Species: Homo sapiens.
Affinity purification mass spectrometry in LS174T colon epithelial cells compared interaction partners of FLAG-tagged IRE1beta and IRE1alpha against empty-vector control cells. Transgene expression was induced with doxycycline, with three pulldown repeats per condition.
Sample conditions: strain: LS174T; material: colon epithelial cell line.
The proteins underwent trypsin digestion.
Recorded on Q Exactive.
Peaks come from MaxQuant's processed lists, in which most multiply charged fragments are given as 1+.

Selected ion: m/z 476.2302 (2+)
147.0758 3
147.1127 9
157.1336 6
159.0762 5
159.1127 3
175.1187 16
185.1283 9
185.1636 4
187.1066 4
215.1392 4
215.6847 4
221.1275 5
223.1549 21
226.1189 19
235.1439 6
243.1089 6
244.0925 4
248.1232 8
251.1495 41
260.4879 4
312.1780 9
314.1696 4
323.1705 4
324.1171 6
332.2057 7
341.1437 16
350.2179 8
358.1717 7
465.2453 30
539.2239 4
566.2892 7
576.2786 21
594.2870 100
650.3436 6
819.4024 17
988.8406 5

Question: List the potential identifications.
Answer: HLVDEPQN
Confidence: 99%

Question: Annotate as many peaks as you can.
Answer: 223.1549 = a2; 226.1189 = internal PQ; 243.1089 = y2-H2O; 244.0925 = y2-NH3; 251.1495 = b2; 332.2057 = b3-H2O; 341.1437 = y3-NH3; 350.2179 = b3; 358.1717 = y3; 465.2453 = b4; 566.2892 = a5; 576.2786 = b5-H2O; 594.2870 = b5; 819.4024 = b7

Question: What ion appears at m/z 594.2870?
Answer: That peak, m/z 594.2870, is b5: the first 5 residues (HLVDE), charge 1+.